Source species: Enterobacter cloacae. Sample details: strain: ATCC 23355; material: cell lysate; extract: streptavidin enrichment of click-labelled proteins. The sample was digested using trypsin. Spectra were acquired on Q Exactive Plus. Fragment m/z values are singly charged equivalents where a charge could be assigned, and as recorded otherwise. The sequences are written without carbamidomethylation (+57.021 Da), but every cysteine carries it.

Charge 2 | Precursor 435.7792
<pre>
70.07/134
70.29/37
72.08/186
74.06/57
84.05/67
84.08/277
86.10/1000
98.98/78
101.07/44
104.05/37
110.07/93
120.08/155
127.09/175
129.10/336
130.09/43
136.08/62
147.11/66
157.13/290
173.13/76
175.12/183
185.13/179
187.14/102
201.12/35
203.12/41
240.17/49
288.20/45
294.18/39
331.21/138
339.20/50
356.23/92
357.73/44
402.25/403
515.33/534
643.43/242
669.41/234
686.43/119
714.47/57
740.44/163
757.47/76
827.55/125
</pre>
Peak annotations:
  72.08 imm V
  86.10 imm L/I
  157.13 a2
  175.12 y1
  185.13 b2
  331.21 y3
  339.20 b3-NH3
  356.23 b3
  402.25 y4
  515.33 y5
  669.41 y6-NH3
  686.43 y6
  740.44 y7-NH3
  757.47 y7
First choice: LAK[Carbamyl]LAGVR
Assignment confidence: 85%
Modified residues: carbamylation on K3; Elemental formula: C38H71N13O10; Theoretical neutral mass: 869.5447 Da; Bonds covered: 6 of 7; Precursor neutral mass: 869.544 Da; Residues whose order the peaks leave open: G6-V7